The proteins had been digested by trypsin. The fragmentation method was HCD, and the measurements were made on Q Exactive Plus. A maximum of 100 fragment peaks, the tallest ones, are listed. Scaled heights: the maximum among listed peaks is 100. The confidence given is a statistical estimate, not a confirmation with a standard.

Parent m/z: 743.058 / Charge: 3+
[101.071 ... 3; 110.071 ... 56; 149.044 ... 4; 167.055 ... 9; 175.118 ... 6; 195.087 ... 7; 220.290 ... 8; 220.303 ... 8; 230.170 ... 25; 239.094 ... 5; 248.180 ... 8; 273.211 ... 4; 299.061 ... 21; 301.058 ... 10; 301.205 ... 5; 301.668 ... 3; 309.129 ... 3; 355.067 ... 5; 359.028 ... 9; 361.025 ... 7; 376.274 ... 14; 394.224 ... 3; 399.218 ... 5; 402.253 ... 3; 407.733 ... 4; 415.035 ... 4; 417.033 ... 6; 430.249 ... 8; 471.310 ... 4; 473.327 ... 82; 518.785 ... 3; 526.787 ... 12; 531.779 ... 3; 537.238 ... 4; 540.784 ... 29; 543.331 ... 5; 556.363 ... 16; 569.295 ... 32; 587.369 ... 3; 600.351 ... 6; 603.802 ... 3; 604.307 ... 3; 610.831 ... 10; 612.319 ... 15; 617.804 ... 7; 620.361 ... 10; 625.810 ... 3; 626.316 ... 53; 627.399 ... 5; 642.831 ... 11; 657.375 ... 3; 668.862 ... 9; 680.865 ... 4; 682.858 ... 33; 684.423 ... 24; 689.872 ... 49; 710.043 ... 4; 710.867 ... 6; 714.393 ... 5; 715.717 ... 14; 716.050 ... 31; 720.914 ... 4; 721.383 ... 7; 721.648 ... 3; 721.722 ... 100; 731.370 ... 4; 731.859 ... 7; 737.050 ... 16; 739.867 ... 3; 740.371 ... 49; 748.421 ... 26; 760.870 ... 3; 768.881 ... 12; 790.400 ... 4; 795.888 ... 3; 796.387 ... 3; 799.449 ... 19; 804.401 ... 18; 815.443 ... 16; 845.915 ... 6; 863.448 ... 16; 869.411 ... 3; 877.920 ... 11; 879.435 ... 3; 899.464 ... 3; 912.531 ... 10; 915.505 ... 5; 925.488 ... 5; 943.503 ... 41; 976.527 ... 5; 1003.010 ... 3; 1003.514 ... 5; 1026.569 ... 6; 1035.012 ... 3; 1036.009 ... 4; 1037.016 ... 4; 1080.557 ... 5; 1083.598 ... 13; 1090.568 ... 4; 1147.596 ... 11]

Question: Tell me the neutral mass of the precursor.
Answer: By the relation M = (m/z − 1.00728) × 3, M is 2226.152 Da.

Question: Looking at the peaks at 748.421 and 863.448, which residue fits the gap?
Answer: It works out to 115.027, which fits aspartate (D) (residue mass 115.027).

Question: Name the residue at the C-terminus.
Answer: The residue is lysine (K).

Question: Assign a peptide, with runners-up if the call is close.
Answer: [TMT6plex]-AELGGGTQHGNLDGAM[Oxidation]PK[TMT6plex], firm

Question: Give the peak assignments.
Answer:
| m/z | ion |
|---|---|
| 721.722 | parent-CH4SO+++ |
| 473.327 | y2 |
| 110.071 | H immonium |
| 626.316 | b11++ |
| 740.371 | b13++ |
| 943.503 | b8 |
| 682.858 | b12++ |
| 569.295 | b10++ |
| 540.784 | b9++ |
| 748.421 | y5 |
| 230.170 | tag ion |
| 684.423 | y5-CH4SO |
| 799.449 | y6-CH4SO |
| 804.401 | b15++ |
| 737.050 | parent-H2O+++ |
| 863.448 | y6 |
| 556.363 | y3-CH4SO |
| 815.443 | b7 |
| 376.274 | y1 |
| 1083.598 | y9-CH4SO |
| 768.881 | b14++ |
| 877.920 | b16++ |
| 642.831 | y10++ |
| 1147.596 | y9 |
| 620.361 | y3 |
| 610.831 | y10-CH4SO++ |
| 912.531 | y7-CH4SO |
| 430.249 | b2 |
| 731.859 | b13-NH3++ |
| 617.804 | b11-NH3++ |
| 195.087 | HG internal |
| 1026.569 | y8-CH4SO |
| 600.351 | b4 |
| 543.331 | b3 |
| 976.527 | y7 |
| 301.205 | b1 |
| 1080.557 | b9 |
| 925.488 | b8-H2O |
| 915.505 | a8 |
| 714.393 | b6 |
| 627.399 | y4-CH4SO |
| 273.211 | a1 |
| 731.370 | b13-H2O++ |
| 1090.568 | y8 |
| 101.071 | Q immonium |
| 402.253 | a2 |
| 869.411 | b16-NH3++ |
| 309.129 | HGN internal |
| 657.375 | b5 |
| 796.387 | b15-NH3++ M+1 |
| 531.779 | b9-H2O++ |
| 899.464 | y16++ |
| 795.888 | b15-NH3++ |

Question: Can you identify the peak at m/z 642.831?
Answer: mz=642.831; ion=y10++; description=the last 10 residues (HGNLDGAMPK), charge 2+

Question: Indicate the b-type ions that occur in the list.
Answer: b1, b2, b3, b4, b5, b6, b7, b8, b9, b10, b11, b12, b13, b14, b15 and b16.

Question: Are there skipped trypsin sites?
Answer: Zero.

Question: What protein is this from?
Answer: Uncharacterized protein (DQK91_16265, A0A6P1ZH86), residues 523 to 540; number of other genes with the same peptide: 1.